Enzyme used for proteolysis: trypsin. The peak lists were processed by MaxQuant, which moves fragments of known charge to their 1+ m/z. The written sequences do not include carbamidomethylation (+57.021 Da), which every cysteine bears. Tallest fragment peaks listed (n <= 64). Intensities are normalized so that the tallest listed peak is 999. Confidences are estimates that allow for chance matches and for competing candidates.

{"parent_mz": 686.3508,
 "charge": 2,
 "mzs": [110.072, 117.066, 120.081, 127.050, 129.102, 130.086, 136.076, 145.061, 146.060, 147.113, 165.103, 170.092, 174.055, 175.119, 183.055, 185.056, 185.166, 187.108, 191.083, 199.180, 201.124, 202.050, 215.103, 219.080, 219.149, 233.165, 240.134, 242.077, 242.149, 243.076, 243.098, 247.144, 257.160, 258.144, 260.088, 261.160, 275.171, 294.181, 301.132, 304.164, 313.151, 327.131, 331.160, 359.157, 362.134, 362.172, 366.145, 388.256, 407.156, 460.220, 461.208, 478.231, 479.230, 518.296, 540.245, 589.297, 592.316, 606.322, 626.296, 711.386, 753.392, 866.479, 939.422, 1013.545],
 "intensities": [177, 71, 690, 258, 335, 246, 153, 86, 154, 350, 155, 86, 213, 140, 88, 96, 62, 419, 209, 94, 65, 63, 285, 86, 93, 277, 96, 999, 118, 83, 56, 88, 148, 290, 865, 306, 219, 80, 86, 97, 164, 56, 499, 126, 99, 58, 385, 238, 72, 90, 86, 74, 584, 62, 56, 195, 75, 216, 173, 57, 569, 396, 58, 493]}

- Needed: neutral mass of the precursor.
  The calculation (m/z − 1.00728) × 2 returns 1370.687 Da.

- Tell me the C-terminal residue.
  K (lysine).

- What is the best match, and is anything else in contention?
  GSDVFLFW(+31.99)LQK (confidence 90%)

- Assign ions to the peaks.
  147.113  y(1)
275.171  y(2)
388.256  y(3)
606.322  y(4)
753.392  y(5)
866.479  y(6)
1013.545  y(7)
145.061  b(2)
260.088  b(3)
359.157  b(4)
129.102  y(1)-H2O
130.086  y(1)-NH3
257.160  y(2)-H2O
258.144  y(2)-NH3
589.297  y(4)-NH3
127.050  b(2)-H2O
242.077  b(3)-H2O
117.066  a(2)
331.160  a(4)
187.108  internal-DV-CO
215.103  internal-DV
219.149  internal-VF-CO
233.165  internal-FL-CO
242.149  internal-LQ
247.144  internal-VF
261.160  internal-FL
362.172  internal-DVF
366.145  internal-FW(+31.99)
460.220  internal-W(+31.99)LQ
479.230  internal-LFW(+31.99)
592.316  internal-LFW(+31.99)L
626.296  internal-FLFW(+31.99)
120.081  Imm-F

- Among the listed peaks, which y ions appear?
  y1, y2, y3, y4, y5, y6 and y7.